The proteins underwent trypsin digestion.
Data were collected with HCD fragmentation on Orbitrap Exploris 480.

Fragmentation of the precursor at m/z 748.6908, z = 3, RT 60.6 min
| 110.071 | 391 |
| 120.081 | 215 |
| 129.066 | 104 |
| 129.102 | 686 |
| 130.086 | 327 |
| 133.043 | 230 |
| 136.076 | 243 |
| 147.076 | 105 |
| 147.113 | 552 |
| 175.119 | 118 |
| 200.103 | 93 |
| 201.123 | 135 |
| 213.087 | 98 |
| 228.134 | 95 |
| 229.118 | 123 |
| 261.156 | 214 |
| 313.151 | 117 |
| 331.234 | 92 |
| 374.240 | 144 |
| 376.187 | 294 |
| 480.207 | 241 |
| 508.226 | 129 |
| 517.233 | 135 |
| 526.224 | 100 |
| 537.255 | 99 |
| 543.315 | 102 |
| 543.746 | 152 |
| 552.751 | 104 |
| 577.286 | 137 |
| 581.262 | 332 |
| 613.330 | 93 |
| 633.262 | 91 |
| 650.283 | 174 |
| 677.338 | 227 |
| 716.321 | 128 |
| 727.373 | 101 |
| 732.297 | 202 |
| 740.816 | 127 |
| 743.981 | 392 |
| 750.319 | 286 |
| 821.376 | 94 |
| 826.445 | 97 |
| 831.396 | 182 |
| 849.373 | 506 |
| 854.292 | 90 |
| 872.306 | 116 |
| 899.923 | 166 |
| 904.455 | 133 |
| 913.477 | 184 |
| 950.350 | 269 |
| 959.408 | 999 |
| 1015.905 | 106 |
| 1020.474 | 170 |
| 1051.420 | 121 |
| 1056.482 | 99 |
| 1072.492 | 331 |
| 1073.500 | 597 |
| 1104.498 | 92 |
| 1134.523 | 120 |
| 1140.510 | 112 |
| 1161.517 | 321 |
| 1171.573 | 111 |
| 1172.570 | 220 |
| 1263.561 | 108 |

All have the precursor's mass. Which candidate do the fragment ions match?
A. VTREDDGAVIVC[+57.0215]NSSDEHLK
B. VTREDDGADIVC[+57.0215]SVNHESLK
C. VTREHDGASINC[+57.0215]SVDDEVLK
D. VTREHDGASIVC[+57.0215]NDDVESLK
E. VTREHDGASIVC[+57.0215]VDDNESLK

Selected: B, VTREDDGADIVC[+57.0215]SVNHESLK. How many b and y ions does each candidate match? 3 for A, 13 for B, 4 for C, 2 for D and 2 for E.

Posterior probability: 0.99
Fragment assignments: [(959.408, "b9"), (129.102, "y1-H2O"), (1073.500, "y9"), (147.113, "y1"), (110.071, "immonium H"), (1072.492, "b10"), (130.086, "y1-NH3"), (480.207, "b9^2"), (133.043, "immonium C(cam)"), (1172.570, "y10"), (913.477, "y8"), (201.123, "b2"), (716.321, "b6"), (727.373, "y6"), (1056.482, "y9-NH3"), (537.255, "y9^2"), (826.445, "y7"), (613.330, "y5")]